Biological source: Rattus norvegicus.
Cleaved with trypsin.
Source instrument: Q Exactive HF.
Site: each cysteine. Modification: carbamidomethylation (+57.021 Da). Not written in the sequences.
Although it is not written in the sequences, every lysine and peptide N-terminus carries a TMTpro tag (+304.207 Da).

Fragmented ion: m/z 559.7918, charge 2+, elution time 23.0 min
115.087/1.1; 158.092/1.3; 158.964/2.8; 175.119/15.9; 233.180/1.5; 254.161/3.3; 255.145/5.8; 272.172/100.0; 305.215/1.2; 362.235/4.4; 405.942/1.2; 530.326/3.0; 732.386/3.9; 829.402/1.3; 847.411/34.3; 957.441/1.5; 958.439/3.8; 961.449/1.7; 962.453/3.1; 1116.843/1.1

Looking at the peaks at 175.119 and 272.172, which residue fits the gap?
With a residue mass of 97.053, proline (P) matches the gap of 97.053.

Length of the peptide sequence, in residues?
The peptide is 8 residues long.

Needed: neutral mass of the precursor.
1117.569 Da, the result of (m/z minus 1.00728) times 2.

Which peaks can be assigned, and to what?
175.119 y1+ +R | 272.172 y2+ +P | 362.235 b1+ +G | 530.326 b3+ +PA | 732.386 b5+ +SD | 847.411 b6+ +D | 158.092 y1-NH3+ | 254.161 y2-H2O+ | 255.145 y2-NH3+ | 829.402 b6-H2O+ | 305.215 cleaved tag

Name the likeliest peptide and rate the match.
GPASDDPR - almost certain

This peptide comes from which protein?
Protein kinase C beta type (Prkcb, P68403), residues 92 to 99.

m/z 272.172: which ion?
m/z 272.172 is due to y2+, that is, the last 2 residues (PR), charge 1+.

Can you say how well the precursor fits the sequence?
m/z calculated: 559.7917. Resulting error: +0.2 ppm.

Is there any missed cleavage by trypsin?
No.